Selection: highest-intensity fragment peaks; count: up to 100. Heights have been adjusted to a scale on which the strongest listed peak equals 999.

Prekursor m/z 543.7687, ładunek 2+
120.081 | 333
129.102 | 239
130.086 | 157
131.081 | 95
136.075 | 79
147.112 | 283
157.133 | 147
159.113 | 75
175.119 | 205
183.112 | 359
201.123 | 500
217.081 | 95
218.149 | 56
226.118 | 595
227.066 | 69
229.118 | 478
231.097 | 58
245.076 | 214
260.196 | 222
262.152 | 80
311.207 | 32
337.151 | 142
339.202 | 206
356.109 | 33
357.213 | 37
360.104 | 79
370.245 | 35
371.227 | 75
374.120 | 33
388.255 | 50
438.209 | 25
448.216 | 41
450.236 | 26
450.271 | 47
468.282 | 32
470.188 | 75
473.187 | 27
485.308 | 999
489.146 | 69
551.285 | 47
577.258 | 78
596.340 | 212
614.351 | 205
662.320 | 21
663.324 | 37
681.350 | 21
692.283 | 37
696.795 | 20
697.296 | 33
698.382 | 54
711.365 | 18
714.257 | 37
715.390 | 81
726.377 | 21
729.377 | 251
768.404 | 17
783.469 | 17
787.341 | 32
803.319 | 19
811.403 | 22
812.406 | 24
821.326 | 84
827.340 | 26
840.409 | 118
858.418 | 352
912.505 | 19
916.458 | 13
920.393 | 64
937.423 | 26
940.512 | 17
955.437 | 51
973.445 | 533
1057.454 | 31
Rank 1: LDEDEPQLK (very high)
Mods: none
Share of listed intensity explained: 70%
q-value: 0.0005
Protein: 26S proteasome non-ATPase regulatory subunit 1 (PSMD1, Q99460)
Organism: Homo sapiens
Stretches of unproven order: none
Explained peaks: {"129.10": "y1-18", "130.09": "y1-17", "147.11": "y1", "201.12": "a2", "217.08": "int. DE-28", "226.12": "int. PQ", "227.07": "int. DE-18", "229.12": "b2", "245.08": "int. DE", "260.20": "y2", "339.20": "int. PQL", "356.11": "int. EDE-18", "360.10": "int. DED", "370.25": "y3-18", "371.23": "y3-17", "374.12": "int. EDE", "388.26": "y3", "468.28": "y4-17", "470.19": "int. DEPQ", "473.19": "b4", "485.31": "y4", "489.15": "int. DEDE", "596.34": "y5-18", "614.35": "y5", "711.37": "y6-18", "729.38": "y6", "827.34": "b7", "840.41": "y7-18", "858.42": "y7", "955.44": "y8-18", "973.45": "y8"}

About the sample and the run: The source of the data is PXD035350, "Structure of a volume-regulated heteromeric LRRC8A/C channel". Species in the dataset: Homo sapiens and Mus musculus. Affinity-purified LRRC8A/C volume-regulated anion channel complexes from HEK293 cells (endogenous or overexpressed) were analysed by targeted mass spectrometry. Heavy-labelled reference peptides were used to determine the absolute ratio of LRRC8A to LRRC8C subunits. Digestion of the proteins employed trypsin. The measurements were made on Orbitrap Exploris 480.